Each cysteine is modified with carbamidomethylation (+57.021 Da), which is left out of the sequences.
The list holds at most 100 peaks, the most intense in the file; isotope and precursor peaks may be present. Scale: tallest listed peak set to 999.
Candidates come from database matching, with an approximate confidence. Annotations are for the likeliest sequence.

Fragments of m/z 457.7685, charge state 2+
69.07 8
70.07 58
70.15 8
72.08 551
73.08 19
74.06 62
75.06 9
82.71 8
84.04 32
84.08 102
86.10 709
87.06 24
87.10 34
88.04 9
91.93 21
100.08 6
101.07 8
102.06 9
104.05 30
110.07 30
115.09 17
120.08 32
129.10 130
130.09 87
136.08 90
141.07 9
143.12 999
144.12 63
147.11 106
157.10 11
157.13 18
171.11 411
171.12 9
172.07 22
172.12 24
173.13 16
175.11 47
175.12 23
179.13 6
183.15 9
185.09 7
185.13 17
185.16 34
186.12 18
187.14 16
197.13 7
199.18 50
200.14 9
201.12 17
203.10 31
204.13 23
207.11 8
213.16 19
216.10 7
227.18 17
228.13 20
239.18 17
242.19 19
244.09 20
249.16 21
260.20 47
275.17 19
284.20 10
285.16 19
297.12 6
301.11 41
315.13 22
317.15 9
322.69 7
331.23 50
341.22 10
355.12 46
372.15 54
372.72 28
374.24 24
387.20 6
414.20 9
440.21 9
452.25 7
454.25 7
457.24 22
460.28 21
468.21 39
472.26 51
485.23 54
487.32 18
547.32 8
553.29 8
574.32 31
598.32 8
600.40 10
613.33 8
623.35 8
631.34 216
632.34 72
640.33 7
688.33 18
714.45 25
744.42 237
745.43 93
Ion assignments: [(147.11, "y1 +K"), (260.20, "y2 +L"), (331.23, "y3 +A"), (460.28, "y4 +E"), (574.32, "y5 +N"), (631.34, "y6 +G"), (744.42, "y7 +L"), (372.72, "y7++"), (171.11, "b2 +AV"), (284.20, "b3 +L"), (341.22, "b4 +G"), (129.10, "y1-H2O"), (130.09, "y1-NH3"), (242.19, "y2-H2O"), (613.33, "y6-H2O"), (143.12, "a2"), (157.13, "internal-AL-CO"), (172.07, "internal-GN"), (185.13, "internal-AL"), (185.16, "internal-VL-CO"), (213.16, "internal-VL"), (216.10, "internal-NE-CO"), (244.09, "internal-NE"), (285.16, "internal-LGN"), (297.12, "internal-NEA-H2O"), (301.11, "internal-GNE"), (315.13, "internal-NEA"), (372.15, "internal-GNEA"), (414.20, "internal-LGNE"), (72.08, "imm(V)"), (84.04, "imm(E-H2O)"), (84.08, "imm(K-NH3)"), (86.10, "imm(L/I)"), (87.06, "imm(N)"), (102.06, "imm(E)"), (73.08, "imm(V) 13C"), (87.10, "imm(L/I) 13C"), (144.12, "a2 13C"), (172.12, "b2 13C"), (632.34, "y6 13C"), (745.43, "y7 13C")]
Proposed peptides:
* AVLGNEALK, probability 0.99
Calculated monoisotopic mass: 913.5233 Da
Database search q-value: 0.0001
Protein: Threonine synthase (Cthe_1381, A3DF84)
Species: Acetivibrio thermocellus
Neutral mass: 913.522 Da

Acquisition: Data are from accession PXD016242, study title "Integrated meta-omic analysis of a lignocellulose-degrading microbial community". Sample details: organism: SEM1b microbial consortium (Ruminiclostridium thermocellum, Coprothermobacter proteolyticus, Methanothermobacter thermautotrophicus and others); material: cells from culture; medium: spruce cellulose medium; time: 18 h. Peptides were generated by digestion with trypsin. Peptides were fragmented with HCD and the spectra were recorded on Q Exactive.